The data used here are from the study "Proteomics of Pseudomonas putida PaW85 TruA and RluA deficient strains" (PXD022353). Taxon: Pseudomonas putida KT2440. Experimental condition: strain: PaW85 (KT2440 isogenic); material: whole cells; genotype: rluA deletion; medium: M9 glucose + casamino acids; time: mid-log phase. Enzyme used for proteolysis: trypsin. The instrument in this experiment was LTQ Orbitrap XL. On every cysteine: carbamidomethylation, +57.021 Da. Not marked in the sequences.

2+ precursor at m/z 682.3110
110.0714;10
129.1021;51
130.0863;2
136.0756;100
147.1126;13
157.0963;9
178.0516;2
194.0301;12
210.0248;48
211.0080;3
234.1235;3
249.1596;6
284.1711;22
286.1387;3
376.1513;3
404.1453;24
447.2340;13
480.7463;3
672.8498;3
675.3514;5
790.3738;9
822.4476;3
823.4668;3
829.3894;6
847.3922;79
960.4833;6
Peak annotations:
y1 +K: 147.1126
y2 +H: 284.1711
y3 +Y: 447.2340
y5 +EV: 675.3514
y6 +D: 790.3738
y7 +G: 847.3922
y8 +L: 960.4833
y8²⁺: 480.7463
b3 +(pyro)-QEY: 404.1453
y1-H2O: 129.1021
y1-NH3: 130.0863
y7-H2O: 829.3894
a3: 376.1513
int LGD: 286.1387
imm. H: 110.0714
imm. Y: 136.0756
Ranked matches: {"(pyro)-QEYLGDEVYHK": "99%"}
Elemental formula: C62H86N14O21; Share of listed intensity explained: 79%; From protein: Glutamine amidotransferase, class I (PP_1842, Q88LT5); Position in protein: 201-211; Measured neutral mass: 1362.607 Da